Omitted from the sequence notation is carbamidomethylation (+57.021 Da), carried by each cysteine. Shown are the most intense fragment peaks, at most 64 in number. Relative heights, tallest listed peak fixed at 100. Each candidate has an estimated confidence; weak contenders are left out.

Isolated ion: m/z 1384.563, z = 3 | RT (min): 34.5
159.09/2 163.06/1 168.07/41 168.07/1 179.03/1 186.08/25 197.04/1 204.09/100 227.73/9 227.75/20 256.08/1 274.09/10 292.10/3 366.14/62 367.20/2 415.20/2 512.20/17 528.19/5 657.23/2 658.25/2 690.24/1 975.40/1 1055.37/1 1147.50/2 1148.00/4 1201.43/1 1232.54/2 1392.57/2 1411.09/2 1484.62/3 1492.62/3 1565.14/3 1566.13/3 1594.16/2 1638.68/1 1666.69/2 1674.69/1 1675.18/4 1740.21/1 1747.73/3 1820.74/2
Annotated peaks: y3 +GYK = 367.20, y8 = 975.40, y11 +SGL = 1232.54, y12 +C = 1392.57, b3 +LDW = 415.20, HexNAc-2H2O oxonium = 168.07, HexNAc-H2O oxonium = 186.08, HexNAc oxonium = 204.09, NeuAc-H2O oxonium = 274.09, NeuAc oxonium = 292.10, HexHexNAc oxonium = 366.14, HexHexNAcFuc oxonium = 512.20, Hex2HexNAc oxonium = 528.19, HexHexNAcNeuAc oxonium = 657.23, Y1^2 = 1147.50, Y4^2 = 1411.09, W immonium = 159.09, Y1^2 iso1 = 1148.00
ID: LDWLGN(+2059.73)CSGLNDESYGYK picked at isotope +1
P(correct): 0.90
Modifications: an N-glycan of composition HexNAc4Hex5Fuc1NeuAc1 on N6
Molecular formula: C170H260N28O89S
Monoisotopic mass: 4149.6401 Da
Explained intensity: 80%
Order not shown by the fragments: L1-W3, L4-N6, S8-L10, N11-Y15, G16-K18

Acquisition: Enzyme used for proteolysis: trypsin. The fragments were produced by HCD.